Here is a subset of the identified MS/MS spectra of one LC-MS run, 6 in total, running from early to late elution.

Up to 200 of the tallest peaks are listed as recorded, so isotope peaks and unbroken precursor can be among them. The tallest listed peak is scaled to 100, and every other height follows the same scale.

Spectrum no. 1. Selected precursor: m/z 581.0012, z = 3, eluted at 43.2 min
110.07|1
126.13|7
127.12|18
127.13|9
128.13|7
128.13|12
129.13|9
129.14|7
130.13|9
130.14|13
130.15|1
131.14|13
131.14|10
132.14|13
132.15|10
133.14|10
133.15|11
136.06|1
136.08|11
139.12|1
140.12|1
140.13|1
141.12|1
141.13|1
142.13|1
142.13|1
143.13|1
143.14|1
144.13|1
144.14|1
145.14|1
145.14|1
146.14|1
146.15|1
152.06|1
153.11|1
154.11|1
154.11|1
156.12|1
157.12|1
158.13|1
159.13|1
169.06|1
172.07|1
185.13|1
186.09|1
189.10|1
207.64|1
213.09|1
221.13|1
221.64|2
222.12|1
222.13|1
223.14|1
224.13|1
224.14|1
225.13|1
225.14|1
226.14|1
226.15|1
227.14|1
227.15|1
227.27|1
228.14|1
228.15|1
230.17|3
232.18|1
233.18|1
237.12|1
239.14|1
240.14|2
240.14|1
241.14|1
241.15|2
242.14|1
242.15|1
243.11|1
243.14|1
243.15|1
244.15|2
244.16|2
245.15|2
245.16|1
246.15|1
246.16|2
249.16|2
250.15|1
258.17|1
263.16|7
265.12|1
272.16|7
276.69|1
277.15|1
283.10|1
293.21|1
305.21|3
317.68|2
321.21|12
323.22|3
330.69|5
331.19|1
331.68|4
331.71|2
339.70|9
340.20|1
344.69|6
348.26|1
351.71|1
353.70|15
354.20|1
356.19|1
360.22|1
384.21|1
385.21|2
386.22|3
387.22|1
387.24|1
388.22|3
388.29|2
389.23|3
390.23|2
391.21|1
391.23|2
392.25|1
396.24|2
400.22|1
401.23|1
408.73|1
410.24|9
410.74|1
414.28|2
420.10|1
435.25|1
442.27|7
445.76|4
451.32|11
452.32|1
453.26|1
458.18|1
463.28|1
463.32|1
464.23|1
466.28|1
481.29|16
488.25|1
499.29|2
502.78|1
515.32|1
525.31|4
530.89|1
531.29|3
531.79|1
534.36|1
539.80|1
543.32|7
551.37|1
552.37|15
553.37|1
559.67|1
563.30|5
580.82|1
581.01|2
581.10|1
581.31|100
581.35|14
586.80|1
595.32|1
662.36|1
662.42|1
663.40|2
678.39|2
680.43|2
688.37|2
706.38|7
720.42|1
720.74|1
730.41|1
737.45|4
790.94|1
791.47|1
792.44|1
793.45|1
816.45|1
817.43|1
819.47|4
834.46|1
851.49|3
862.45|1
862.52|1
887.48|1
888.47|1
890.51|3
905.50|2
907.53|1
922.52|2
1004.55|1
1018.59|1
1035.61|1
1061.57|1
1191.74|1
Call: (tmtpro)-HTYLANGQTK(tmtpro) (very strong, 99%)
Molecular formula: C65[13C]14H127N17[15N]4O22
Peak identities: reporter ion 127.12; y2 552.37; b3²⁺ 353.70; reporter ion 132.14; reporter ion 130.14; reporter ion 131.14; reporter ion 128.13; imm. Y 136.08; reporter ion 133.15; y1 451.32; reporter ion 131.14; reporter ion 132.15; reporter ion 133.14; b4²⁺ 410.24; reporter ion 129.13; reporter ion 127.13; reporter ion 130.13; b2²⁺ 272.16; b2 543.32; b3 706.38; b2-H2O²⁺ 263.16; reporter ion 128.13; b1 442.27; reporter ion 129.14; reporter ion 126.13; b3-H2O²⁺ 344.69; y4 737.45; b2-H2O 525.31; b4 819.47; b5²⁺ 445.76; intact tag 305.21; b7²⁺ 531.29; y5 851.49; b5 890.51; b1²⁺ 221.64; b3-H2O 688.37; int YL-CO 249.16; a3 678.39; y3-NH3 663.40; y6 922.52; y3 680.43; a1 414.28; y3-H2O²⁺ 331.71; y6-NH3 905.50; int AN 186.09; imm. H 110.07; y5-NH3 834.46; b6²⁺ 502.78; int NG 172.07; y4-NH3 720.42; int TY-CO 237.12; b7 1061.57; b6 1004.55; int ANG 243.11; b4-H2O²⁺ 401.23; y2-H2O 534.36; int LA 185.13; int LANG 356.19; a4 791.47; y2²⁺ 276.69; int TY 265.12; b4²⁺ 13C 410.74; a2 515.32; y4-H2O²⁺ 360.22; a5 862.52; int YL 277.15; reporter ion 130.15; y7-NH3 1018.59; b3²⁺ 13C 354.20; y3-H2O 662.42; b8²⁺ 595.32; y2 13C 553.37; b8-NH3²⁺ 586.80; y1 13C 452.32; y7 1035.61; b7²⁺ 13C 531.79

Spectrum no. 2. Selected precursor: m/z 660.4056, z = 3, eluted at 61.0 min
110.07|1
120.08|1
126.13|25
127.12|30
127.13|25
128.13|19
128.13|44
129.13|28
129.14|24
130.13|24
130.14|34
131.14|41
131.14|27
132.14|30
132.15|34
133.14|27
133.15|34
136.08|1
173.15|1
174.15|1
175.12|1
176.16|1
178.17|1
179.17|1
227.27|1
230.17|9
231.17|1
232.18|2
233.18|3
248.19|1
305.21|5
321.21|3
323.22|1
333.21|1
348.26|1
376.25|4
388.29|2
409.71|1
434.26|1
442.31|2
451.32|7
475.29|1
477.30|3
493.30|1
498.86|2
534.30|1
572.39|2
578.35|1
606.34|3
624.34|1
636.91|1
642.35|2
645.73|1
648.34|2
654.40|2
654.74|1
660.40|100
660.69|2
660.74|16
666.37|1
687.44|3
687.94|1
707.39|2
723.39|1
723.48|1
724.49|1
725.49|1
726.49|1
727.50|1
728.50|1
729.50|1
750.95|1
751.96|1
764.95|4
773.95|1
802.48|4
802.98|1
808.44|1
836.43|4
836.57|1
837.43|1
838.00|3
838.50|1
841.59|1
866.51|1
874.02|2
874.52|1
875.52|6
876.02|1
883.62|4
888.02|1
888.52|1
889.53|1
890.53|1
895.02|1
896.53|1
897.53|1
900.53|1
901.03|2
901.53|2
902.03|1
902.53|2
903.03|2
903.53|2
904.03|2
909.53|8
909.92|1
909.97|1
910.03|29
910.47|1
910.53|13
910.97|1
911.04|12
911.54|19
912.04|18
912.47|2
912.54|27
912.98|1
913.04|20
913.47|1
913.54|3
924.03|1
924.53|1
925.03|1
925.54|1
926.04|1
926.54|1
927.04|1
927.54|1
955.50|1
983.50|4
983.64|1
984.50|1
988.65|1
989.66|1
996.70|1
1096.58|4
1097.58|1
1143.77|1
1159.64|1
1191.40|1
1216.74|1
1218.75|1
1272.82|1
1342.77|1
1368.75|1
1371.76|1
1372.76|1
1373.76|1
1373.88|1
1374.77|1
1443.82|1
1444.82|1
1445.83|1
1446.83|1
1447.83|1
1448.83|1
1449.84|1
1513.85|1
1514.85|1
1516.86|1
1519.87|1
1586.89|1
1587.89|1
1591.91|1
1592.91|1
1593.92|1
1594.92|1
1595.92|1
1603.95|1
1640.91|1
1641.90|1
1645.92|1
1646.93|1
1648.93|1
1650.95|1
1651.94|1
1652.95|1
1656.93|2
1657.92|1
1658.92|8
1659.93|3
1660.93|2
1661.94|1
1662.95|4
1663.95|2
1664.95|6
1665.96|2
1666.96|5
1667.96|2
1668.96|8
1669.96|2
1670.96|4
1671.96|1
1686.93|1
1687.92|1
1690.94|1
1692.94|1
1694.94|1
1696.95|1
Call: (tmtpro)-ATETEFIK(tmtpro)K(tmtpro) (very strong, 99%)
Molecular formula: C72[13C]21H154N14[15N]6O25
Peak identities: precursor³⁺ 660.40; reporter ion 128.13; reporter ion 131.14; reporter ion 130.14; reporter ion 133.15; reporter ion 132.15; reporter ion 132.14; reporter ion 127.12; reporter ion 129.13; reporter ion 131.14; reporter ion 133.14; reporter ion 127.13; reporter ion 126.13; reporter ion 130.13; reporter ion 129.14; reporter ion 128.13; precursor³⁺ 13C 660.74; y1 451.32; intact tag 305.21; b5 836.43; b1 376.25; y8²⁺ 802.48; b8²⁺ 764.95; b6 983.50; b7 1096.58; y2 883.62; b3 606.34; b2 477.30; y6²⁺ 687.44; y4²⁺ 572.39; y2²⁺ 442.31; y3²⁺ 498.86; b4 707.39; precursor-H2O³⁺ 654.40; y3 996.70; a1 348.26; imm. F 120.08; y4 1143.77; y7²⁺ 751.96; b6 13C 984.50; y8²⁺ 13C 802.98; b7 13C 1097.58; y5 1272.82; a6 955.50; y5²⁺ 636.91; b5 13C 837.43; a3 578.35; precursor-H2O³⁺ 13C 654.74; a5 808.44; y6²⁺ 13C 687.94; y8 1603.95

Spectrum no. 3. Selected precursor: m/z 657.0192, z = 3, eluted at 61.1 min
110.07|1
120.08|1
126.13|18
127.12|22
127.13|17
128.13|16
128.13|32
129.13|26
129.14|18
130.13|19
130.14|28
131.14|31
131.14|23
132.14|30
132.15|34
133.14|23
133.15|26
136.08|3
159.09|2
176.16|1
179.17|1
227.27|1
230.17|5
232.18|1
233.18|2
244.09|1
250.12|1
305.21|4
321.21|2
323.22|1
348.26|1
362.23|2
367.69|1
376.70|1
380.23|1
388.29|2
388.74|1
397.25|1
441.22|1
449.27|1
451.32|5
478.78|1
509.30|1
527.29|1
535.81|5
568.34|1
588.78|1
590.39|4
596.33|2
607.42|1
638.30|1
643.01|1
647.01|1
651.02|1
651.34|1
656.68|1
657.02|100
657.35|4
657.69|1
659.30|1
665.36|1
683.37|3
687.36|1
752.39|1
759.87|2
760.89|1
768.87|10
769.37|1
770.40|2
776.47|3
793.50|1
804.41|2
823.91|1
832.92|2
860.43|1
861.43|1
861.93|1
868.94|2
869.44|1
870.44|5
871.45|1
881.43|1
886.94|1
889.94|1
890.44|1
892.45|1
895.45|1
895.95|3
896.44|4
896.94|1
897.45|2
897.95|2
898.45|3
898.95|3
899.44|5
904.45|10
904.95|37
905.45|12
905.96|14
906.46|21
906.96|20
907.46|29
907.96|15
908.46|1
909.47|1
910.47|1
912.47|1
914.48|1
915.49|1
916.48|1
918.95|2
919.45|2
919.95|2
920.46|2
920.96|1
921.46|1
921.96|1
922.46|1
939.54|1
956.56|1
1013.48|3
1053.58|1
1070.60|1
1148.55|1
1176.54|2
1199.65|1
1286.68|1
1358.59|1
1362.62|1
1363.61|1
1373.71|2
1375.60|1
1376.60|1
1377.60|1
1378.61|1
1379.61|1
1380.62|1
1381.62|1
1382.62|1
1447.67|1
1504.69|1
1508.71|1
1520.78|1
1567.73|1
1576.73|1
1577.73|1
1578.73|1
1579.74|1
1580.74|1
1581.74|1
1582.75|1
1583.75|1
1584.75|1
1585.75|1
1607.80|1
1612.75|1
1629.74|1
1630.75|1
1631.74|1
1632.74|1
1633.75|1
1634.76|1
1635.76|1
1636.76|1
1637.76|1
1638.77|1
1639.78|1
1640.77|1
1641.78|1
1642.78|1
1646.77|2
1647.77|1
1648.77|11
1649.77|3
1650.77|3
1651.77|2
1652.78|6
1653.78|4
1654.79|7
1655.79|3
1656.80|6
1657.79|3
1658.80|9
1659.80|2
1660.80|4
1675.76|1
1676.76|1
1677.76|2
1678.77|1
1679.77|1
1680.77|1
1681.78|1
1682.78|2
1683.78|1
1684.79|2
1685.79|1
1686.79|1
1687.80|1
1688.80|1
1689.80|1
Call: (tmtpro)-GSFSSENYWRK(tmtpro) (very strong, 99%)
Molecular formula: C77[13C]14H135N19[15N]4O25
Peak identities: precursor³⁺ 657.02; reporter ion 132.15; reporter ion 128.13; reporter ion 131.14; reporter ion 132.14; reporter ion 130.14; reporter ion 129.13; reporter ion 133.15; reporter ion 131.14; reporter ion 133.14; reporter ion 127.12; reporter ion 130.13; reporter ion 126.13; reporter ion 129.14; reporter ion 127.13; reporter ion 128.13; y5²⁺ 535.81; y1 451.32; b6 899.44; precursor³⁺ 13C 657.35; intact tag 305.21; y2-NH3 590.39; b7 1013.48; imm. Y 136.08; y3-NH3 776.47; b4 683.37; imm. W 159.09; b8 1176.54; y10²⁺ 804.41; y8 1373.71; b5 770.40; b3 596.33; b1 362.23; b10²⁺ 759.87; b2 449.27; precursor-H2O³⁺ 651.02; y9²⁺ 760.89; y5 1070.60; y7 1286.68; y4-NH3 939.54; b5-H2O 752.39; precursor³⁺ 13C2 657.69; a6 871.45; y9 1520.78; y5-NH3²⁺ 527.29; y8²⁺ 687.36; b9 1362.62; y6 1199.65; imm. F 120.08; y5-NH3 1053.58; b6-H2O 881.43; y3 793.50; y10 1607.80; a3 568.34; y4 956.56; y3-NH3²⁺ 388.74; y2 607.42; y3²⁺ 397.25; b4-H2O 665.36; y4²⁺ 478.78; a8 1148.55

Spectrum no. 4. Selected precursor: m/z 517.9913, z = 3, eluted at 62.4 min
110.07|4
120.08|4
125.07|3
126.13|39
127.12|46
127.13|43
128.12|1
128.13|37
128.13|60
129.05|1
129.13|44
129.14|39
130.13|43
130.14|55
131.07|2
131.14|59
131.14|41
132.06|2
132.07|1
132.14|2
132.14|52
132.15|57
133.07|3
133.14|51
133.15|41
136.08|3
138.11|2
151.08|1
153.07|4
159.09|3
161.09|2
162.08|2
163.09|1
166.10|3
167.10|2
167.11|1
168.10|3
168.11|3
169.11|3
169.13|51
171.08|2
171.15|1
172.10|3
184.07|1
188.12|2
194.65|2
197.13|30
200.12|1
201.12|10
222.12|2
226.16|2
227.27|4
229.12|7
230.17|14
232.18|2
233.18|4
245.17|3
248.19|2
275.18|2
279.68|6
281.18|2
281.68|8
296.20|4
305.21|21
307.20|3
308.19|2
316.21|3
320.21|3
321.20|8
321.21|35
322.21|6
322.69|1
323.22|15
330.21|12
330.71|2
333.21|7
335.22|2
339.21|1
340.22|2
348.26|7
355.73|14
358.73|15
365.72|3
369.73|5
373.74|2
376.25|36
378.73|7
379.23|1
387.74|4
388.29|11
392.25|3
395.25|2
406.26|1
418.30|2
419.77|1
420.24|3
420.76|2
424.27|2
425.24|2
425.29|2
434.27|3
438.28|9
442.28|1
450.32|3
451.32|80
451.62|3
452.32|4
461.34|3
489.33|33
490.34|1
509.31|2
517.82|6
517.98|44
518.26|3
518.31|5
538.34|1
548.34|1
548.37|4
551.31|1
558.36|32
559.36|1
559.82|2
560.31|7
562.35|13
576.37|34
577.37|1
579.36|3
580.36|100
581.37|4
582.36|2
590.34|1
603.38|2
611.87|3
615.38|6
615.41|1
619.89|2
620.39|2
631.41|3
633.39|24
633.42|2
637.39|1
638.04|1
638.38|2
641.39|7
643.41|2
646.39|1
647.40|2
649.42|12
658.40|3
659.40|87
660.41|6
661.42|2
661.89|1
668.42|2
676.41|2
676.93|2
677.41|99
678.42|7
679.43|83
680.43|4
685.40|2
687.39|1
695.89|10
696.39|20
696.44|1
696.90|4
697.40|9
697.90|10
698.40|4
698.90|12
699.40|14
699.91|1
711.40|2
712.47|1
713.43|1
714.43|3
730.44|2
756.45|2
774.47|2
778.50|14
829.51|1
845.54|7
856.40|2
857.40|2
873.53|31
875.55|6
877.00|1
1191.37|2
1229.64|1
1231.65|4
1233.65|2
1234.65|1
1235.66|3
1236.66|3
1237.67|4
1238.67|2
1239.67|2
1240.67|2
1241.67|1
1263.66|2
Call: (tmtpro)-ALSTPVVEK(tmtpro) (very strong, 99%)
Molecular formula: C58[13C]14H124N12[15N]4O20
Peak identities: y2 580.36; b4 677.41; b4-H2O 659.40; y3 679.43; y1 451.32; reporter ion 128.13; reporter ion 131.14; reporter ion 132.15; reporter ion 130.14; reporter ion 132.14; int PV-CO 169.13; reporter ion 133.14; reporter ion 127.12; reporter ion 129.13; reporter ion 130.13; reporter ion 127.13; reporter ion 133.15; reporter ion 131.14; reporter ion 126.13; reporter ion 129.14; reporter ion 128.13; b1 376.25; b3 576.37; b2 489.33; b3-H2O 558.36; b6 873.53; int PV 197.13; intact tag 305.21; y4 778.50; y2-H2O 562.35; a4 649.42; int LS 201.12; y5²⁺ 438.28; y2-H2O²⁺ 281.68; a1 348.26; a6 845.54; b4 13C 678.42; int VE 229.12; y5 875.55; b4-H2O 13C 660.41; int PVV 296.20; y2 13C 581.37; a3 548.37; y3 13C 680.43; y1 13C 452.32; a2 461.34; y3-H2O 661.42; y3²⁺ 340.22; b5-H2O 756.45; y1²⁺ 226.16; b5 774.47; int PVVE 425.24; reporter ion 132.14; reporter ion 128.12; b2 13C 490.34; b3-H2O 13C 559.36; b3 13C 577.37

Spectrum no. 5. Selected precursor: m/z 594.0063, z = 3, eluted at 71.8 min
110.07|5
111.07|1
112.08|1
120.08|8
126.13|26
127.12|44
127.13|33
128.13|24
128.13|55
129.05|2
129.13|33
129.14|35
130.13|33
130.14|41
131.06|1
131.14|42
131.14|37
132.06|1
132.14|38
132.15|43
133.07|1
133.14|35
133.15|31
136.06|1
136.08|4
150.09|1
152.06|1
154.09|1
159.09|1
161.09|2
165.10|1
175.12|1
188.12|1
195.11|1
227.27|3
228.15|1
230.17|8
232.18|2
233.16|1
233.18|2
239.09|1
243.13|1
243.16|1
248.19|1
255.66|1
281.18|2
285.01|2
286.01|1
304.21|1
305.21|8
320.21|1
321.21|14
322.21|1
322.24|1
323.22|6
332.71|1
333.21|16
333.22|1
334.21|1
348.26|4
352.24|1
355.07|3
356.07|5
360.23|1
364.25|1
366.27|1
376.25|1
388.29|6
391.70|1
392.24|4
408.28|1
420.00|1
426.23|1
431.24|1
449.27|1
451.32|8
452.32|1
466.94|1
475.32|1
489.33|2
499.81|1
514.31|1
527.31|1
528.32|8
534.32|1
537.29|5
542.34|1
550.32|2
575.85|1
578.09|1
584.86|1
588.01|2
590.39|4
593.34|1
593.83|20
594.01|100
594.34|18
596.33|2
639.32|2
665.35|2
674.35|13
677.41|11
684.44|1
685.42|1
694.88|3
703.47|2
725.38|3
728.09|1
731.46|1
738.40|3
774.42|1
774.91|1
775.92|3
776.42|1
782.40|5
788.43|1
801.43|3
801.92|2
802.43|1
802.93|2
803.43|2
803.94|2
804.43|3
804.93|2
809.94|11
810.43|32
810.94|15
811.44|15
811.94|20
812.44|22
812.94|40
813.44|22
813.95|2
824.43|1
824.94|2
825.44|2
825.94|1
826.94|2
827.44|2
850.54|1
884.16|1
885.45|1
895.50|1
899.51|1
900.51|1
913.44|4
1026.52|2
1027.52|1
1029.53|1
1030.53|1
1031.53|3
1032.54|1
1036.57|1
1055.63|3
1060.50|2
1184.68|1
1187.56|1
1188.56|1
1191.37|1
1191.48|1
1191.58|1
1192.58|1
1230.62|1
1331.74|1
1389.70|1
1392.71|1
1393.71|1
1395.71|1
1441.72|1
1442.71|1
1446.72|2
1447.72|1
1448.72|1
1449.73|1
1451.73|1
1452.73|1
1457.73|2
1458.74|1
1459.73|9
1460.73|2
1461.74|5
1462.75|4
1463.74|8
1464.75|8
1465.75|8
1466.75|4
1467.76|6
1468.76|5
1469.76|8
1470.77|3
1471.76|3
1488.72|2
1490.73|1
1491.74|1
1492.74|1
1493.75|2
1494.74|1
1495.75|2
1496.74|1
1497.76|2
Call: (tmtpro)-SGFEGMFIRK(tmtpro) (strong, 90%)
Molecular formula: C69[13C]14H132N16[15N]4O20S
Peak identities: precursor³⁺ 594.01; reporter ion 128.13; reporter ion 127.12; reporter ion 132.15; reporter ion 131.14; reporter ion 130.14; reporter ion 132.14; reporter ion 131.14; reporter ion 133.14; reporter ion 129.14; reporter ion 129.13; reporter ion 127.13; reporter ion 130.13; reporter ion 133.15; reporter ion 126.13; reporter ion 128.13; precursor³⁺ 13C 594.34; imm. F 120.08; y1 451.32; intact tag 305.21; y6²⁺ 528.32; b5 782.40; b1 392.24; y2-NH3 590.39; b6 913.44; b4 725.38; y9²⁺ 694.88; y6 1055.63; b9²⁺ 665.35; b3 596.33; y3-NH3 703.47; b7 1060.50; y4-NH3 850.54; y1 13C 452.32; y3-NH3²⁺ 352.24; y8 1331.74; y7 1184.68; b2 449.27; a6 885.45; y5²⁺ 499.81; a1 364.25; y2²⁺ 304.21

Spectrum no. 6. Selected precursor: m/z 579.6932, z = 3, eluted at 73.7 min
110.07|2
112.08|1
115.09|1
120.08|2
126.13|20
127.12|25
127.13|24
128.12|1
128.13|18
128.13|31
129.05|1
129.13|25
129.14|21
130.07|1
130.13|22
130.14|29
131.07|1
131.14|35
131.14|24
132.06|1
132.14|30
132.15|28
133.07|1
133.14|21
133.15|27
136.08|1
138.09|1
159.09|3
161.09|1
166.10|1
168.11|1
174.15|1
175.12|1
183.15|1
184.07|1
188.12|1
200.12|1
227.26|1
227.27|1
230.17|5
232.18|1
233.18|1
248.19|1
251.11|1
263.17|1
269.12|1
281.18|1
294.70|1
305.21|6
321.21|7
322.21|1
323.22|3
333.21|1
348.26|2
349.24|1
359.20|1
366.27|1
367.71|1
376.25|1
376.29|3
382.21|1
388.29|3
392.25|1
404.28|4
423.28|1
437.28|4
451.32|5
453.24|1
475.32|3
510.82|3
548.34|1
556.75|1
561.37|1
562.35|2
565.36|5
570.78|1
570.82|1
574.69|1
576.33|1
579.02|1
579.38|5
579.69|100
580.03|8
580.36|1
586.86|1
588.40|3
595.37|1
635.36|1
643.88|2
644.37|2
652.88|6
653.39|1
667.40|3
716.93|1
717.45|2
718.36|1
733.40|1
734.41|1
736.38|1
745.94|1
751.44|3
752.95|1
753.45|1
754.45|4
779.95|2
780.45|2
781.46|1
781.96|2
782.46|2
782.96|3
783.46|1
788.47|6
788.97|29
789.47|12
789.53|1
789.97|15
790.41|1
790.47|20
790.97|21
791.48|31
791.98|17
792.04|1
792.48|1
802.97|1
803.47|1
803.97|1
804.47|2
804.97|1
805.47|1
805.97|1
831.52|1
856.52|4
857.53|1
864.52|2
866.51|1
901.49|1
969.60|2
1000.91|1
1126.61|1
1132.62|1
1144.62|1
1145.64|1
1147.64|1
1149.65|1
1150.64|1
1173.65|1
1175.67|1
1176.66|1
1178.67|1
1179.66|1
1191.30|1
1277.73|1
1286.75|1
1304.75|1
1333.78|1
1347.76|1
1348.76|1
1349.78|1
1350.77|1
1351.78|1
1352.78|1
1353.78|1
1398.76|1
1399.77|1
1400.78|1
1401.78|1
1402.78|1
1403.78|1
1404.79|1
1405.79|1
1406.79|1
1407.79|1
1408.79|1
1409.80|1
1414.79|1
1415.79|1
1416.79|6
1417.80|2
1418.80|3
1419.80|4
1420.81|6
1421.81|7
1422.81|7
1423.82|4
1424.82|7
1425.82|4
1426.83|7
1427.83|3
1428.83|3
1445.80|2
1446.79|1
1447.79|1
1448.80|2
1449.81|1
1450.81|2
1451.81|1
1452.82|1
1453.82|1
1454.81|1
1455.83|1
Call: (tmtpro)-VALERIWNK(tmtpro) (very strong, 99%)
Molecular formula: C68[13C]14H135N17[15N]4O19
Peak identities: precursor³⁺ 579.69; reporter ion 131.14; reporter ion 128.13; reporter ion 132.14; reporter ion 130.14; reporter ion 132.15; reporter ion 133.15; reporter ion 129.13; reporter ion 127.12; reporter ion 131.14; reporter ion 127.13; reporter ion 130.13; reporter ion 129.14; reporter ion 133.14; reporter ion 126.13; reporter ion 128.13; precursor³⁺ 13C 580.03; intact tag 305.21; y1 451.32; y2 565.36; b5-NH3 856.52; b1 404.28; b5²⁺ 437.28; b3 588.40; y3 751.44; imm. W 159.09; y5²⁺ 510.82; y8²⁺ 667.40; b2 475.32; a1 376.29; b4 717.45; b6-NH3 969.60; y4 864.52; b8²⁺ 643.88; y8 1333.78; b7²⁺ 586.86; y3-NH3²⁺ 367.71; reporter ion 128.12; y2-NH3 548.34; b8 1286.75; y3-NH3 734.41; b8-NH3²⁺ 635.36; precursor³⁺ 13C2 580.36; b5-NH3 13C 857.53

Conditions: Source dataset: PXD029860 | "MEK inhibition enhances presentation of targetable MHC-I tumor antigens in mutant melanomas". Derived from Homo sapiens. Sample details: strain: SK-MEL-28; material: melanoma cells. Protein cleavage by trypsin. Instrument = Orbitrap Exploris 480; fragmentation = HCD.